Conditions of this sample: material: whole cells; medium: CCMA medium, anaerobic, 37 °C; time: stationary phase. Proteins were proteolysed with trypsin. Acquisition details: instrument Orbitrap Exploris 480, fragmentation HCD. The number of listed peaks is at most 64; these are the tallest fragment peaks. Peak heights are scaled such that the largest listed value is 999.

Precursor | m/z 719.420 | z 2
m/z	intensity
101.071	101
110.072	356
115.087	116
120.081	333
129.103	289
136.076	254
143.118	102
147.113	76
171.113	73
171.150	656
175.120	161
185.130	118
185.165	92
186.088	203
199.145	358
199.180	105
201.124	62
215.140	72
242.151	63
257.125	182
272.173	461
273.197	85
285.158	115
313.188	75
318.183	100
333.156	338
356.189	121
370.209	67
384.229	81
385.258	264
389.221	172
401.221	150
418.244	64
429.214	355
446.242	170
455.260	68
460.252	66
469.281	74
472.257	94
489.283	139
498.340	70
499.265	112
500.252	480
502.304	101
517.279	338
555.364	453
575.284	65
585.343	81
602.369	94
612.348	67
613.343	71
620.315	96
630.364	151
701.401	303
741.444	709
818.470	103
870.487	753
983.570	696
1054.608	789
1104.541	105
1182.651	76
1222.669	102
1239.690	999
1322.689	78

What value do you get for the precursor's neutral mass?
Take the m/z, subtract 1.00728, multiply what remains by 2, and you get 1436.825 Da.

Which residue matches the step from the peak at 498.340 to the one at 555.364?
The spacing comes out at 57.024. That corresponds to glycine (G), residue mass 57.021.

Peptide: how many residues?
Its length is 13 residues.

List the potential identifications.
VVGQALEWGIIPR, confident

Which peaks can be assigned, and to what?
175.120 -> y1; 272.173 -> y2; 385.258 -> y3; 498.340 -> y4; 555.364 -> y5; 741.444 -> y6; 870.487 -> y7; 983.570 -> y8; 1054.608 -> y9; 1239.690 -> y11; 199.145 -> b2; 384.229 -> b4; 455.260 -> b5; 1222.669 -> y11-NH3; 171.150 -> a2; 143.118 -> internal-GI-CO; 171.113 -> internal-GI; 185.130 -> internal-AL; 186.088 -> internal-GQ; 257.125 -> internal-GQA; 285.158 -> internal-VGQ; 313.188 -> internal-QAL; 370.209 -> internal-GQAL; 429.214 -> internal-LEW; 500.252 -> internal-ALEW; 101.071 -> imm. Q